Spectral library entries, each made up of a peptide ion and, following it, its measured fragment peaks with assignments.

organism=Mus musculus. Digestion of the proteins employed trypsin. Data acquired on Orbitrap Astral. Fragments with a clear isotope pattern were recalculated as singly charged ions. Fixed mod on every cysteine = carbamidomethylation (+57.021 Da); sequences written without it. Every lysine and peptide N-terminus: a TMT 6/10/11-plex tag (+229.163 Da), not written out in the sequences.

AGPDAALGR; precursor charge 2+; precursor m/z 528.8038
110.0712 32
112.0867 10 R-NH3 immonium
115.0501 4
115.0864 4
116.0704 4
157.1091 5 y(1)-H2O
158.0923 14 y(1)-NH3
175.1189 21 y(1)
176.1594 6
183.1491 8
188.1593 5
211.1439 6
215.1139 9 y(2)-NH3
230.1699 52 whole tag
232.1402 6 y(2)
239.1137 8
249.6287 9
251.1500 10
273.2121 10 a(1)
287.1923 11
301.2073 15 b(1)
328.1970 6 y(3)-NH3
340.1865 7
345.2245 4 y(3)
349.1998 6
352.1967 4
355.1631 4 internal-PDAA
358.2292 9 b(2)
362.1832 5
376.2753 12
380.1930 4
400.2309 5
402.2186 34
412.1815 4
416.2640 9 y(4)
419.2452 4
477.3228 4
487.2987 36 y(5)
488.2646 4
516.2612 29
533.2878 28
570.3089 37 b(4)
616.3271 5
617.3271 6
641.3460 26 b(5)
644.3200 14
651.2925 6
679.2877 4
681.2853 7
684.3881 6 a(6)
697.2992 4
699.3791 7 y(7)
712.3828 22 b(6)
739.4534 4
756.4006 15 y(8)
825.4667 7 b(7)
827.4366 10
881.4503 15
884.4566 7
898.4752 20
899.4722 35
901.4813 32
1056.5991 100 p
1409.7510 4
P(correct): 99%